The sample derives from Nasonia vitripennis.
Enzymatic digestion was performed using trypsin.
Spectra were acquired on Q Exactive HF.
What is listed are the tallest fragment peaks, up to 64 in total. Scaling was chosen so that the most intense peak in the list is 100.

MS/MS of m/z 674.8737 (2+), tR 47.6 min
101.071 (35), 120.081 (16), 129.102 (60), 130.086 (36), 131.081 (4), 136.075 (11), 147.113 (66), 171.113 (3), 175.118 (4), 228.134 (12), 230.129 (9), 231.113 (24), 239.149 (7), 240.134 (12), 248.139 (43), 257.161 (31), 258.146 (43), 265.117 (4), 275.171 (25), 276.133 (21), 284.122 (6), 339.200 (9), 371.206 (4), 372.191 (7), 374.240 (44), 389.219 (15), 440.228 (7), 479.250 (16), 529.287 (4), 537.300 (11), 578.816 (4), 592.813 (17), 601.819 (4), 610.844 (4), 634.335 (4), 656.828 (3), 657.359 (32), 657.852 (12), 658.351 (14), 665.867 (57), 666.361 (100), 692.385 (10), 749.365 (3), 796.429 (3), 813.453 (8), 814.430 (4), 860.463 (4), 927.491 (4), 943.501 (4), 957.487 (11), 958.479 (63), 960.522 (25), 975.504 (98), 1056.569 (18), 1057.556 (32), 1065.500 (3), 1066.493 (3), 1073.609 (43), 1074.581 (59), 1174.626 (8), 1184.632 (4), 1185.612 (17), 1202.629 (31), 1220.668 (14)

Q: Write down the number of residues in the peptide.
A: 11 residues in total.

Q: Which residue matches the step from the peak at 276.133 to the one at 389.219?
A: Observed 113.086, residue mass 113.084, matched to leucine or isoleucine (L/I).

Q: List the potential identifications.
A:
1. QFLFRPADVQK (confidence 99%)

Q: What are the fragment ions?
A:
101.071: a_1
120.081: immonium F
129.102: y_1-H2O
130.086: y_1-NH3
147.113: y_1
228.134: internal VQ
248.139: a_2
257.161: y_2-H2O
258.146: y_2-NH3
275.171: y_2
276.133: b_2
284.122: internal PAD
371.206: b_3-H2O
372.191: b_3-NH3
374.240: y_3
389.219: b_3
479.250: b_8-H2O++
529.287: b_9-NH3++
537.300: y_9++
592.813: b_10-H2O++
601.819: b_10++
610.844: y_10++
657.359: y_6
665.867: p-H2O++
666.361: p-NH3++
692.385: b_5
796.429: y_7-NH3
813.453: y_7
860.463: b_7
943.501: y_8-NH3
957.487: b_8-H2O
958.479: b_8-NH3
960.522: y_8
975.504: b_8
1056.569: b_9-H2O
1057.556: b_9-NH3
1073.609: y_9
1074.581: b_9
1184.632: b_10-H2O
1185.612: b_10-NH3
1202.629: b_10
1220.668: y_10

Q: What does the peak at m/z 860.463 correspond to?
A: m/z 860.463, ion b_7, the first 7 residues (QFLFRPA), charge 1+.

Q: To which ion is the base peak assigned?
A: What appears at m/z 666.361 is p-NH3++, namely the whole peptide after loss of ammonia.